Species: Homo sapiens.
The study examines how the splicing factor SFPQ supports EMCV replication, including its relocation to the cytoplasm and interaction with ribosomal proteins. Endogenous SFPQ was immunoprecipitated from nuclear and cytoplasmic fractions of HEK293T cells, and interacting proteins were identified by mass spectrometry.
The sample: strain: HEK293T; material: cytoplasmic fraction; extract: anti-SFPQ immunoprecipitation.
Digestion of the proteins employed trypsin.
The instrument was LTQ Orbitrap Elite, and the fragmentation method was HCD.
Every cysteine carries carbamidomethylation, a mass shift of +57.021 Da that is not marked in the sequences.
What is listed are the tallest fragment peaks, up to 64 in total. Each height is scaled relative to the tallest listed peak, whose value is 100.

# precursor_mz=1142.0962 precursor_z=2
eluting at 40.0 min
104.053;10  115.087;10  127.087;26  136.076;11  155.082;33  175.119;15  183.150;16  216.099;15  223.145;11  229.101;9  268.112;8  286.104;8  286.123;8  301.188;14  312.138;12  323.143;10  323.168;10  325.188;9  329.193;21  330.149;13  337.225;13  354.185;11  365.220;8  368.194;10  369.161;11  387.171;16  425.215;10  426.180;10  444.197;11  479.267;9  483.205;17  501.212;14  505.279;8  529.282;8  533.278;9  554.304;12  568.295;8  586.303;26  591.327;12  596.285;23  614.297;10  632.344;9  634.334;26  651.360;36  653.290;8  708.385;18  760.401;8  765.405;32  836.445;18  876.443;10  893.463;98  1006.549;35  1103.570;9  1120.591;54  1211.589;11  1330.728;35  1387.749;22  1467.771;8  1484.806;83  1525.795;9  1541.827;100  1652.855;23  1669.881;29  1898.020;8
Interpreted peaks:
1541.827 → y17
893.463 → y10
1484.806 → y16
1120.591 → y12
651.360 → y6
1006.549 → y11
1330.728 → y14
155.082 → b2
765.405 → y8
1669.881 → y18
127.087 → a2
634.334 → y6-NH3
586.303 → a7
596.285 → b7-H2O
1652.855 → y18-NH3
1387.749 → y15
329.193 → y3
836.445 → y9
708.385 → y7
483.205 → b6-H2O
387.171 → b4
175.119 → y1
216.099 → int(TGG)
501.212 → b6
330.149 → int(PMT)
312.138 → int(PMT-H2O)
554.304 → y5
369.161 → b4-H2O
444.197 → b5
614.297 → b7
104.053 → imm M
426.180 → b5-H2O
876.443 → y10-NH3
1103.570 → y12-NH3
229.101 → int(PM)
479.267 → int(PGPIN)
325.188 → int(PIN)
1467.771 → y16-NH3
268.112 → b3-H2O
365.220 → int(PGPI)
286.123 → b3
Match: GPMTGGIQGPGPINIGAGGPPQGPR
Chance of being right: 99%
Lower-ranked matches: n/a
Theoretical neutral mass: 2282.1590 Da
Precursor mass error: +8.3 ppm
Matched intensity: 81%
Bond coverage: 20 of 24
Protein match: Cleavage stimulation factor subunit 2 tau variant (CSTF2T, Q9H0L4)
Organism: Homo sapiens
Precursor neutral mass: 2282.178 Da